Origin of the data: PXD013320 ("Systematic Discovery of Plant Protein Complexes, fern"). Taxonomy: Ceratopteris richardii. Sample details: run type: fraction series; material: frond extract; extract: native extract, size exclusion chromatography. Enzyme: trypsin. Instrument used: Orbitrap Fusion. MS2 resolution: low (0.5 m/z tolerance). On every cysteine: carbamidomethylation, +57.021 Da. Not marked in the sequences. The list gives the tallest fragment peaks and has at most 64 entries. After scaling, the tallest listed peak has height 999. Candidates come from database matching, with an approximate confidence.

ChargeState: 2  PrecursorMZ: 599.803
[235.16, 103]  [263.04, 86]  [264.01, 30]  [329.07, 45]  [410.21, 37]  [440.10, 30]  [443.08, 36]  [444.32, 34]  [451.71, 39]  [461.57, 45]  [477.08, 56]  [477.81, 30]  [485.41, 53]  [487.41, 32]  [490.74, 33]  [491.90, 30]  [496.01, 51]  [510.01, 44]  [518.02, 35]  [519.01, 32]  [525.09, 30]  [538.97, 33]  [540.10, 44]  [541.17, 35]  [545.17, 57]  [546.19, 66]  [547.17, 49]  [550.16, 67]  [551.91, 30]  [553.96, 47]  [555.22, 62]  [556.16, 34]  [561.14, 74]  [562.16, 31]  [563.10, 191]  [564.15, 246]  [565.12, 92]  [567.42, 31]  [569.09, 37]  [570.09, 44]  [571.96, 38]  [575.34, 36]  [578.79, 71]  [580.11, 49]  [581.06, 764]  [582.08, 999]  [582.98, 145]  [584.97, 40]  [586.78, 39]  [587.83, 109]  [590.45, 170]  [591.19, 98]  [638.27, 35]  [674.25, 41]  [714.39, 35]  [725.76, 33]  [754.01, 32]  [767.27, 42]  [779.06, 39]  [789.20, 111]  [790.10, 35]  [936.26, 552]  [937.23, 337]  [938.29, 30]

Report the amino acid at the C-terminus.
Lysine [K].

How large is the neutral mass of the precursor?
The expression (m/z − 1.00728) × 2 evaluates to 1197.591 Da.

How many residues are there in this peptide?
It contains 10 residues.

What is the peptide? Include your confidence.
{"VYFDIEIDGK": 0.98}

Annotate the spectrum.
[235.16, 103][a2]  [263.04, 86][b2]  [264.01, 30][none]  [329.07, 45][none]  [410.21, 37][b3]  [440.10, 30][none]  [443.08, 36][none]  [444.32, 34][none]  [451.71, 39][none]  [461.57, 45][none]  [477.08, 56][none]  [477.81, 30][none]  [485.41, 53][none]  [487.41, 32][none]  [490.74, 33][none]  [491.90, 30][none]  [496.01, 51][none]  [510.01, 44][none]  [518.02, 35][none]  [519.01, 32][none]  [525.09, 30][b4]  [538.97, 33][none]  [540.10, 44][none]  [541.17, 35][none]  [545.17, 57][none]  [546.19, 66][none]  [547.17, 49][none]  [550.16, 67][none]  [551.91, 30][none]  [553.96, 47][none]  [555.22, 62][none]  [556.16, 34][none]  [561.14, 74][y5]  [562.16, 31][y5 isotope]  [563.10, 191][none]  [564.15, 246][none]  [565.12, 92][none]  [567.42, 31][none]  [569.09, 37][none]  [570.09, 44][none]  [571.96, 38][none]  [575.34, 36][none]  [578.79, 71][none]  [580.11, 49][none]  [581.06, 764][none]  [582.08, 999][none]  [582.98, 145][none]  [584.97, 40][none]  [586.78, 39][none]  [587.83, 109][none]  [590.45, 170][precursor-H2O 2+]  [591.19, 98][none]  [638.27, 35][b5]  [674.25, 41][y6]  [714.39, 35][none]  [725.76, 33][none]  [754.01, 32][none]  [767.27, 42][b6]  [779.06, 39][none]  [789.20, 111][y7]  [790.10, 35][y7 isotope]  [936.26, 552][y8]  [937.23, 337][y8 isotope]  [938.29, 30][none]

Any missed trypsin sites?
No.